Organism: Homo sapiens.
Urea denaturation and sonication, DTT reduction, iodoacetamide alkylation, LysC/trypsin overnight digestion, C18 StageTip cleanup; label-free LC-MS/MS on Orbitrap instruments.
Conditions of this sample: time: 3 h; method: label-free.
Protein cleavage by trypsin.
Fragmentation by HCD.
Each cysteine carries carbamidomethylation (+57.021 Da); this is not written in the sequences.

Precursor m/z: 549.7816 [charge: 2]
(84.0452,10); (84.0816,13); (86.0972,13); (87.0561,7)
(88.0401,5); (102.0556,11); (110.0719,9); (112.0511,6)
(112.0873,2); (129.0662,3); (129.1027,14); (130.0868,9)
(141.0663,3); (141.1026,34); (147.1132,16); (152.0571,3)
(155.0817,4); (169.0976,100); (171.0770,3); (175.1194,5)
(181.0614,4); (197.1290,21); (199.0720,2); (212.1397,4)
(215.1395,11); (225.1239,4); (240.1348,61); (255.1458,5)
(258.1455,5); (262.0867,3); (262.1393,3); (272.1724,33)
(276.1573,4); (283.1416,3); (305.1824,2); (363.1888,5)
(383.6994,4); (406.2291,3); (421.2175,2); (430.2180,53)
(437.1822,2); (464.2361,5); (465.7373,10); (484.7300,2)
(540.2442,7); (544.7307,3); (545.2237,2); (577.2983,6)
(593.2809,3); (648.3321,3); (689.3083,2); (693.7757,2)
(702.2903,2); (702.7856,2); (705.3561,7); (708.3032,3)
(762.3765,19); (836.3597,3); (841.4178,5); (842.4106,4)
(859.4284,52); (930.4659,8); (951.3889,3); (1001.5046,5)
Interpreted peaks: 169.0976 (b2), 240.1348 (b3), 430.2180 (y10(2+)), 859.4284 (y10), 141.1026 (a2), 762.3765 (y9), 147.1132 (y1), 129.1027 (y1-H2O), 84.0816 (imm K-NH3), 465.7373 (y11(2+)), 130.0868 (y1-NH3), 930.4659 (y11), 705.3561 (y8), 87.0561 (imm N), 577.2983 (y6), 841.4178 (y10-H2O), 1001.5046 (y12), 212.1397 (a3), 155.0817 (int. PG), 129.0662 (int. GA), 283.1416 (int. APGG), 406.2291 (y4), 648.3321 (y7), 305.1824 (y3), 421.2175 (y10-H2O(2+))
Suggested sequence: PAAPGGAGNTGTK 0.99
PTMs: none | Theoretical neutral mass: 1097.5465 Da | Share of listed intensity explained: 67% | Bond coverage: 10 of 12 | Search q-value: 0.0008 | Protein: Cytoskeleton-associated protein 5 (CKAP5, Q14008) | Taxon: Homo sapiens | Neutral mass: 1097.549 Da